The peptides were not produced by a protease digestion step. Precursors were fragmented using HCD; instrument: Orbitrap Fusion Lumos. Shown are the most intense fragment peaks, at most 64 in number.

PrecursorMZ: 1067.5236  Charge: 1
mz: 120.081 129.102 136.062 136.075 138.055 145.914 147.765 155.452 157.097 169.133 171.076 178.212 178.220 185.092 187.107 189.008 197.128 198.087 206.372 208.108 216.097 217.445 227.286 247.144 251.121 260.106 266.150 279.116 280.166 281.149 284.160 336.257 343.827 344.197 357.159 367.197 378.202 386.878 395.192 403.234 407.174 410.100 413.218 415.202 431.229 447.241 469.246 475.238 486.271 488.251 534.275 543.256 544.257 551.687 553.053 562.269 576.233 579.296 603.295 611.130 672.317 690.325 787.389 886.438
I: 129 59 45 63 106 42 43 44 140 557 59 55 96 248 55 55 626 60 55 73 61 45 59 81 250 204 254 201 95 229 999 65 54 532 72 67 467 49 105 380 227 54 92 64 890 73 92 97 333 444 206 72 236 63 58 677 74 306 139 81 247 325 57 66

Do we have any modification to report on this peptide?
None to report.

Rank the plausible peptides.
{"SPVFMQPVY": "99%"}

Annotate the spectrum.
284.160 b3, 431.229 b4, 562.269 b5, 197.128 PV internal, 169.133 PV-CO internal, 344.197 PVF internal, 378.202 y3, 488.251 y4-H2O, 403.234 a4, 690.325 b6, 251.121 FM-CO internal, 185.092 b2, 672.317 b6-H2O, 544.257 b5-H2O, 281.149 y2, 407.174 FMQ internal, 534.275 a5, 260.106 MQ internal, 279.116 FM internal, 157.097 a2, 603.295 PVFMQ internal, 120.081 immonium F, 475.238 PVFM internal, 413.218 b4-H2O, 247.144 VF internal, 357.159 MQP internal, 886.438 b8, 136.075 immonium Y

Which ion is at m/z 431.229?
m/z 431.229, ion b4, the first 4 residues (SPVF), charge 1+.

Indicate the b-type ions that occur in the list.
b2, b3, b4, b5, b6 and b8.

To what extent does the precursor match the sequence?
Referenced to the computed m/z of 1067.5230, the error is +0.5 ppm.